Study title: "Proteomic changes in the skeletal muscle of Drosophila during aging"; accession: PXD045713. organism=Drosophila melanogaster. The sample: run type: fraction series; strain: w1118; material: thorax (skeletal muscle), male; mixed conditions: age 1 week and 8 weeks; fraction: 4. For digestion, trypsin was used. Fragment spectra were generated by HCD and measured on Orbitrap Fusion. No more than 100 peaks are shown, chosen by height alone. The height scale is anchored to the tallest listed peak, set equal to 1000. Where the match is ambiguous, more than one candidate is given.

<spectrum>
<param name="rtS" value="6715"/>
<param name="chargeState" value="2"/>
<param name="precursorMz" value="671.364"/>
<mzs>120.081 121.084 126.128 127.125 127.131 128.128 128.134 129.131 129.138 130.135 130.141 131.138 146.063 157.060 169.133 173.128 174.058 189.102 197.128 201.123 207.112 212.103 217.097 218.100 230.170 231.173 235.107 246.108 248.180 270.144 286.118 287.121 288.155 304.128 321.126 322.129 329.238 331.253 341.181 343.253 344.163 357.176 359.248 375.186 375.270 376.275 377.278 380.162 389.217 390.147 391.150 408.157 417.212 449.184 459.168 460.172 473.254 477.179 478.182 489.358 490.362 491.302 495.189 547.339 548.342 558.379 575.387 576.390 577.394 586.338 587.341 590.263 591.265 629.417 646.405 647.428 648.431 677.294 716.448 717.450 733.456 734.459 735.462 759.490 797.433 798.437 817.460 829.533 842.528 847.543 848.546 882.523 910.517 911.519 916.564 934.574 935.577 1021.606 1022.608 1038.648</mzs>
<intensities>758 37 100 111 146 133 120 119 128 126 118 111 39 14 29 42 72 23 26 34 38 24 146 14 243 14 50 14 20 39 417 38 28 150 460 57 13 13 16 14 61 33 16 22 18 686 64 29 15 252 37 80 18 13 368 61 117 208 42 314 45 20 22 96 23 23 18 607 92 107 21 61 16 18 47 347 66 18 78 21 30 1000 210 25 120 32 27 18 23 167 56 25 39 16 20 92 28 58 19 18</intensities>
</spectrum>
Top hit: (ac)-MFSSISASLK(tmt)
ID confidence: confident
Molecular formula: C57[13C]4H101N12[15N]O18S
Matched intensity: 79%
Bond coverage: 9 of 9
Source protein: GH20817p (Dmel\CG1648, Q7K2P3)
Location: 1-10
Measured neutral mass: 1340.713 Da
Matched peaks: [(376.275, "y1"), (489.358, "y2"), (576.390, "y3"), (647.428, "y4"), (734.459, "y5"), (847.543, "y6"), (934.574, "y7"), (1021.606, "y8"), (174.058, "b1"), (321.126, "b2"), (408.157, "b3"), (495.189, "b4"), (359.248, "y1-NH3"), (558.379, "y3-H2O"), (629.417, "y4-H2O"), (716.448, "y5-H2O"), (829.533, "y6-H2O"), (916.564, "y7-H2O"), (390.147, "b3-H2O"), (477.179, "b4-H2O"), (590.263, "b5-H2O"), (677.294, "b6-H2O"), (146.063, "a1"), (380.162, "a3"), (173.128, "internal SI-CO"), (201.123, "internal SI"), (207.112, "internal FS-CO"), (217.097, "internal FS-H2O"), (235.107, "internal FS"), (246.108, "internal SAS"), (270.144, "internal SSI-H2O"), (288.155, "internal SSI"), (375.186, "internal SSIS"), (120.081, "imm(F)"), (230.170, "whole tag"), (126.128, "reporter ion"), (127.125, "reporter ion"), (127.131, "reporter ion"), (128.128, "reporter ion"), (128.134, "reporter ion"), (129.131, "reporter ion"), (129.138, "reporter ion"), (130.135, "reporter ion"), (130.141, "reporter ion"), (131.138, "reporter ion"), (121.084, "imm(F) M+1"), (218.100, "internal FS-H2O M+1"), (231.173, "whole tag M+1"), (322.129, "b2 M+1"), (377.278, "y1 M+1"), (391.150, "b3-H2O M+1"), (478.182, "b4-H2O M+1"), (490.362, "y2 M+1"), (577.394, "y3 M+1"), (591.265, "b5-H2O M+1"), (648.431, "y4 M+1"), (717.450, "y5-H2O M+1"), (735.462, "y5 M+1"), (848.546, "y6 M+1"), (935.577, "y7 M+1"), (1022.608, "y8 M+1")]